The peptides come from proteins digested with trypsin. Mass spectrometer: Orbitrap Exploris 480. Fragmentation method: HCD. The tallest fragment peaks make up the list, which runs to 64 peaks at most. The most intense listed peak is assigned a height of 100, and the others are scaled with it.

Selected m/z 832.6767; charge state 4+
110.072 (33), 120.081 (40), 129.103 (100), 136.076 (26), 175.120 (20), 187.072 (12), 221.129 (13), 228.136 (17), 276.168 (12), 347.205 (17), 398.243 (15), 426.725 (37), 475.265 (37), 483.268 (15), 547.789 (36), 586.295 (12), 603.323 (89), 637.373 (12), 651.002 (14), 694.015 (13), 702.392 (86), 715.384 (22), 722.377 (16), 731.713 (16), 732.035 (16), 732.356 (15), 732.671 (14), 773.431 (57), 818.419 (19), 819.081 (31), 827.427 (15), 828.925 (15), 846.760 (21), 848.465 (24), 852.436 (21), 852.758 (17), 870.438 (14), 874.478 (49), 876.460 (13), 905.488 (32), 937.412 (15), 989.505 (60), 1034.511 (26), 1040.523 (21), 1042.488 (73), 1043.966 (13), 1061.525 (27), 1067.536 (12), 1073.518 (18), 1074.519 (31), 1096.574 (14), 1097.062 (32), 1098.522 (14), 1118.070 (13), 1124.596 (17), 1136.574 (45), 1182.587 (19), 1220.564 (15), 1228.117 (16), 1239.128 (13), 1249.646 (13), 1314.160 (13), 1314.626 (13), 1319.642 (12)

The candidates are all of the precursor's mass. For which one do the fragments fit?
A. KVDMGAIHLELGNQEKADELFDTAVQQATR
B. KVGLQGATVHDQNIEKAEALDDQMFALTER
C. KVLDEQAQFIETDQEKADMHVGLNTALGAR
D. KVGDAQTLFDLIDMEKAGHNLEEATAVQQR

A, sequence KVDMGAIHLELGNQEKADELFDTAVQQATR. Matched b and y fragment ions: 16 for A, 1 for B, 2 for C and 4 for D.

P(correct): 99%
Peak assignments: 603.323 (y_5) | 702.392 (y_6) | 989.505 (y_9) | 773.431 (y_7) | 874.478 (y_8) | 1136.574 (y_10) | 120.081 (imm(F)) | 475.265 (y_4) | 426.725 (b_8^2) | 547.789 (b_10^2) | 110.072 (imm(H)) | 715.384 (b_7) | 852.436 (b_8) | 175.120 (y_1) | 818.419 (b_15^2) | 228.136 (internal VQ) | 347.205 (y_3) | 483.268 (b_9^2) | 586.295 (y_5-17) | 187.072 (internal AD) | 276.168 (y_2)